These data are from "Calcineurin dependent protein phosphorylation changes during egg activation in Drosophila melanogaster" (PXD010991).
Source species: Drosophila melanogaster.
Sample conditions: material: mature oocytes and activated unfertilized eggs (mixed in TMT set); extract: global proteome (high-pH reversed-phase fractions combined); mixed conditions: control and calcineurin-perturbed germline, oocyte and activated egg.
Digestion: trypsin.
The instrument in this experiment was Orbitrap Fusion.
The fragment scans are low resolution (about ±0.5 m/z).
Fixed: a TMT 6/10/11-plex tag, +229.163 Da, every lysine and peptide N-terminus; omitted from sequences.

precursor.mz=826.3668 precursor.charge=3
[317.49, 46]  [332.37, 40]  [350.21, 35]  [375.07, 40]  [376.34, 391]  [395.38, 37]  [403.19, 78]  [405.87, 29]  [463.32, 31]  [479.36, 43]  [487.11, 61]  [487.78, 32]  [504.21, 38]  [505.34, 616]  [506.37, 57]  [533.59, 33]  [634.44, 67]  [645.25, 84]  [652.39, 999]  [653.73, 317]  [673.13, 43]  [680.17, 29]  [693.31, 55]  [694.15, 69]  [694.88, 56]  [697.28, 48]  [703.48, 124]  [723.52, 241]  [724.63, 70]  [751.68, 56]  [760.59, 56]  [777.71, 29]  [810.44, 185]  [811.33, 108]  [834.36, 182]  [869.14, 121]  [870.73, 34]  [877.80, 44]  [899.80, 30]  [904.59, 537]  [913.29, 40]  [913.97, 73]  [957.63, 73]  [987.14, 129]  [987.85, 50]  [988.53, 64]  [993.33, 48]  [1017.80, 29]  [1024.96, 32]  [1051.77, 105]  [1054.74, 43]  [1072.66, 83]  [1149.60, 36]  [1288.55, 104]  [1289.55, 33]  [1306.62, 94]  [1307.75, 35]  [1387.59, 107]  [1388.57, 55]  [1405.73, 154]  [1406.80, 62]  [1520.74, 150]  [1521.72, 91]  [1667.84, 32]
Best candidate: Y[Phospho]GNEDDSDTVDFSAFEK, 70%; alternatively YGNEDDS[Phospho]DTVDFSAFEK, 25%
Species: Drosophila melanogaster
Neutral mass: 2476.079 Da
Fragment annotation (top candidate): y1 376.34 | y5++ 405.87 | y6++ 479.36 | y2 505.34 | y2 13C 506.37 | y3-H2O 634.44 | y3 652.39 | b9++ 653.73 | b10++ 703.48 | y4 723.52 | y4 13C 724.63 | y5 810.44 | y5 13C 811.33 | b12++ 834.36 | b13-H2O++ 869.14 | b14-H2O++ 904.59 | y6 957.63 | b15++ 987.14 | b16++ 1051.77 | y7-H2O 1054.74 | y7 1072.66 | b9-H2O 1288.55 | b9 1306.62 | b9 13C 1307.75 | y10 or b10-H2O 1387.59 | b10 1405.73 | b10 13C 1406.80 | b11 1520.74 | b11 13C 1521.72 | b12 1667.84